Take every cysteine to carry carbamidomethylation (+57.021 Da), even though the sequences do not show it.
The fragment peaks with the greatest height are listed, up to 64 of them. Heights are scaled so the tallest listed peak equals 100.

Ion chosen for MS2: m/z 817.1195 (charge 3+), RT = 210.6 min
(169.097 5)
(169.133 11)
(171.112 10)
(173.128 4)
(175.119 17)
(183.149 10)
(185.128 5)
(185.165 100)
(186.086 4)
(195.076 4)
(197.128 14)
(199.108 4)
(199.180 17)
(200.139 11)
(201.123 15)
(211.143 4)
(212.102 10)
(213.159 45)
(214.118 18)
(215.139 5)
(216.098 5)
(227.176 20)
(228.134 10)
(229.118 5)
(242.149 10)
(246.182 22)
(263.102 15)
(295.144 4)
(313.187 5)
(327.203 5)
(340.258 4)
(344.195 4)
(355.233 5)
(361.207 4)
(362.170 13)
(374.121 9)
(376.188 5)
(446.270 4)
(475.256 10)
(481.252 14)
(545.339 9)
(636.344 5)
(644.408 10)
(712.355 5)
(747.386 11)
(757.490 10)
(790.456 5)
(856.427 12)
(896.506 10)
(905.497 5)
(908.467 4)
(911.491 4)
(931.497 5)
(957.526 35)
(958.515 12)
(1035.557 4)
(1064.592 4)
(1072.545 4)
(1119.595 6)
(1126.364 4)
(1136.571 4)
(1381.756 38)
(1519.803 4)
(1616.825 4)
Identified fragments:
a2 185.17
b2 213.16
y13 1381.76
y9 957.53
y2 246.18
PVFH internal 481.25
VFD internal 362.17
y7 747.39
b4 475.26
y17(2+) 931.50
FDL internal 376.19
y3 361.21
y10 1072.55
PVF internal 344.20
Best match: LVFDLPVFHPLVDPLSGELDVK 90%
Modifications: none | Elemental formula: C117H181N25O32 | Monoisotopic mass: 2448.3304 Da | Error: +2.5 ppm | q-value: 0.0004 | Taxon: Taeniopygia guttata | Order not shown by the fragments: L1-V2, F3-D4, P6-H9, P10-V12, P14-L15, S16-L19, V21-K22

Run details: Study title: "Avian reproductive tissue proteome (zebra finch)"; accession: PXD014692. Species of origin: Taeniopygia guttata. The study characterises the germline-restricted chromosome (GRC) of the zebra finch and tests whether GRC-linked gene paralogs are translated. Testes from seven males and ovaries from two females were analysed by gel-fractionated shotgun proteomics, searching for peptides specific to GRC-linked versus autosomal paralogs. Gonads dounced in RIPA buffer, 150 µg protein run on NuPAGE gel, 4 molecular-weight fractions per sample, in-gel trypsin digestion, StageTip desalting; EASY-nLC 1200 C18 215-min gradient, Q Exactive HF Top20 DDA, MaxQuant LFQ. The sample: run type: fraction series; extract: RIPA buffer protein extract, SDS-PAGE in-gel tryptic digest. The proteins underwent trypsin digestion. Tandem mass spectra were obtained by HCD.